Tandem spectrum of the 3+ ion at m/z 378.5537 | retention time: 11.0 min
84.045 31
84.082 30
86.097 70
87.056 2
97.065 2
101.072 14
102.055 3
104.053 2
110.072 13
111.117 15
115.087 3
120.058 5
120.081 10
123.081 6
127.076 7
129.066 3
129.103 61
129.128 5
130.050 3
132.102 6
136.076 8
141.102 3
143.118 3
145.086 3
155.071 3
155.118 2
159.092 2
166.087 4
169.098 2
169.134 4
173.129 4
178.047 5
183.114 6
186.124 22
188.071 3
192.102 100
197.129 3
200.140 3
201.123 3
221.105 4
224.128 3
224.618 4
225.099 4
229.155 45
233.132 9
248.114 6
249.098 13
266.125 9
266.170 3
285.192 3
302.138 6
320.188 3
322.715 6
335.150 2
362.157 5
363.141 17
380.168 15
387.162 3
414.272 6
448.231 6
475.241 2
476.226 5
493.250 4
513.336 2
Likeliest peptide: QHNIQVGKPL, probability 99%
Chemical formula: C50H84N16O14
Calculated monoisotopic mass: 1132.6353 Da
Precursor error: +3.5 ppm
Cleavages seen: 7 of 9
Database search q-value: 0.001
Protein match: Putative Vitamin B12 transporter BtuB (NITMOv2_1830, A0A0K2GBC1)
Residues: 359-368
Protein's organism: Nitrospira moscoviensis
Neutral mass: 1132.639 Da
Peaks accounted for:
  84.045 imm. Q-NH3
  84.082 imm. K-NH3
  86.097 imm. L/I
  87.056 imm. N
  101.072 a1
  110.072 imm. H
  132.102 y1
  229.155 y2
  248.114 b2-H2O
  249.098 b2-NH3
  266.125 b2
  285.192 int. VGK
  362.157 b3-H2O
  363.141 b3-NH3
  380.168 b3
  414.272 y4
  475.241 b4-H2O
  476.226 b4-NH3
  493.250 b4
  513.336 y5

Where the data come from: Sample from Nitrospira moscoviensis. Sample conditions: strain: M-1; genome: NZ_CP011801.1; material: cells; medium: NOB mineral salts medium with nitrite; setting: membrane bioreactor, steady state; extract: membrane protein fraction (DDM solubilised). Peptides were generated by digestion with chymotrypsin. Acquisition was done on Q Exactive.